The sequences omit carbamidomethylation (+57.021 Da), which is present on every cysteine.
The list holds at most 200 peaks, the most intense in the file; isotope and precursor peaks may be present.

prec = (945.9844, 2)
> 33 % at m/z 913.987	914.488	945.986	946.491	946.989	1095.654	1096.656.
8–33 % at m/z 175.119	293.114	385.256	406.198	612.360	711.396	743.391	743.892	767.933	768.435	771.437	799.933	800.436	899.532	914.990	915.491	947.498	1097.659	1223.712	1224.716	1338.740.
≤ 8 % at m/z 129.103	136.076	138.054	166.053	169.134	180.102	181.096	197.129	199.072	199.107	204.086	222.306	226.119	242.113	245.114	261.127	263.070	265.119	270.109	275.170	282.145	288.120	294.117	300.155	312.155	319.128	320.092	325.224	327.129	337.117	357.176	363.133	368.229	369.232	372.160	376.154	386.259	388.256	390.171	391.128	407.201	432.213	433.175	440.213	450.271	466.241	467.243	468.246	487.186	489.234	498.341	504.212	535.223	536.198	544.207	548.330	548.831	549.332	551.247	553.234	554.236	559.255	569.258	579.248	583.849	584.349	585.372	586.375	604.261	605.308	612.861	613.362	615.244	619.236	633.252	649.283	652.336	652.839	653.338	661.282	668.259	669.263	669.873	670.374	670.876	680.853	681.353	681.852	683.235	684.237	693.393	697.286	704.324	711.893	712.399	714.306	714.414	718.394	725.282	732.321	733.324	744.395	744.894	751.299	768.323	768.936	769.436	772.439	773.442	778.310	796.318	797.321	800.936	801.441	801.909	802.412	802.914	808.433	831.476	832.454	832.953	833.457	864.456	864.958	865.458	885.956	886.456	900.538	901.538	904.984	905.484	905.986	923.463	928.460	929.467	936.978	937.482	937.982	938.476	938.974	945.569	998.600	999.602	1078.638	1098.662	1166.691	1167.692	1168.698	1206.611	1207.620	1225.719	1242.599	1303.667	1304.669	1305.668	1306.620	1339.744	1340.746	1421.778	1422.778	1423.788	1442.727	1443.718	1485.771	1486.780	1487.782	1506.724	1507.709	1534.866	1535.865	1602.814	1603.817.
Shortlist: {"YEIM[+15.9949]DGAPVKGESIPIR": "confident, 99%"}
Modifications: oxidation on M4
Monoisotopic mass: 1889.9557 Da
Explained intensity: 87%
Cleavages seen: 15 of 16
Species: Homo sapiens
Order taken from the database: P15-I16
Assignments: {"136.076": "Imm-Y", "169.134": "internal PV-28", "175.119": "y1", "197.129": "internal PV", "226.119": "internal GAP", "261.127": "internal IM[+15.9949]", "263.070": "internal M[+15.9949]D", "265.119": "a2", "293.114": "b2", "294.117": "b2+i", "320.092": "internal M[+15.9949]DG", "325.224": "internal PVK", "368.229": "y3-17", "369.232": "y3-17+i", "372.160": "internal EIM[+15.9949]-18", "376.154": "internal IM[+15.9949]D", "385.256": "y3", "386.259": "y3+i", "390.171": "internal EIM[+15.9949]", "391.128": "internal M[+15.9949]DGA", "406.198": "b3", "407.201": "b3+i", "433.175": "internal IM[+15.9949]DG", "450.271": "y8^2", "489.234": "b4-64", "498.341": "y4", "535.223": "b4-18", "548.330": "y10^2", "548.831": "y10^2+i", "549.332": "y10^2+2i", "553.234": "b4", "554.236": "b4+i", "583.849": "y11^2", "584.349": "y11^2+i", "585.372": "y5", "586.375": "y5+i", "604.261": "b5-64", "612.360": "y12^2", "612.861": "y12^2+i", "613.362": "y12^2+2i", "661.282": "b6-64", "668.259": "b5", "669.263": "b5+i", "669.873": "y13^2", "670.374": "y13^2+i", "670.876": "y13^2+2i", "697.286": "a6", "711.396": "y14-64^2", "711.893": "y14-64^2+i", "712.399": "y14-64^2+2i", "714.414": "y6", "725.282": "b6", "732.321": "b7-64", "733.324": "b7-64+i", "743.391": "y14^2", "743.892": "y14^2+i", "744.395": "y14^2+2i", "744.894": "y14^2+3i", "767.933": "y15-64^2", "768.323": "a7", "768.435": "y15-64^2+i", "768.936": "y15-64^2+2i", "769.436": "y15-64^2+3i", "771.437": "y7", "772.439": "y7+i", "773.442": "y7+2i", "778.310": "b7-18", "796.318": "b7", "797.321": "b7+i", "799.933": "y15^2", "800.436": "y15^2+i", "800.936": "y15^2+2i", "801.441": "y15^2+3i", "832.454": "y16-64^2", "832.953": "y16-64^2+i", "833.457": "y16-64^2+2i", "864.456": "y16^2", "864.958": "y16^2+i", "865.458": "y16^2+2i", "899.532": "y8", "900.538": "y8+i", "901.538": "y8+2i", "913.987": "precursor-64^2", "914.488": "precursor-64^2+i", "914.990": "precursor-64^2+2i", "915.491": "precursor-64^2+3i", "936.978": "precursor-18^2", "937.482": "precursor-18^2+i", "937.982": "precursor-18^2+2i", "938.476": "precursor-18^2+3i", "945.986": "precursor^2", "946.491": "precursor^2+i", "946.989": "precursor^2+2i", "947.498": "precursor^2+3i", "998.600": "y9", "999.602": "y9+i", "1095.654": "y10", "1096.656": "y10+i", "1097.659": "y10+2i", "1098.662": "y10+3i", "1166.691": "y11", "1167.692": "y11+i", "1168.698": "y11+2i", "1223.712": "y12", "1224.716": "y12+i", "1225.719": "y12+2i", "1242.599": "b12-64", "1338.740": "y13", "1339.744": "y13+i", "1340.746": "y13+2i", "1421.778": "y14-64", "1422.778": "y14-64+i", "1423.788": "y14-64+2i", "1442.727": "b14-64", "1443.718": "b14-64+i", "1485.771": "y14", "1486.780": "y14+i", "1487.782": "y14+2i", "1506.724": "b14", "1534.866": "y15-64", "1535.865": "y15-64+i"}

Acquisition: The origin of the sample is Homo sapiens. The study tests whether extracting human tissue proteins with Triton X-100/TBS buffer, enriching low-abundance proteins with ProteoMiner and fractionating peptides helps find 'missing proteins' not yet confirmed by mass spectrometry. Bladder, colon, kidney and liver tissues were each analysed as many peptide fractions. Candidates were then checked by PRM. Recorded for this sample: material: bladder tissue; method: LC-MS/MS, Q Exactive HF. Digestion enzyme: trypsin. Note that fragmentation was by HCD.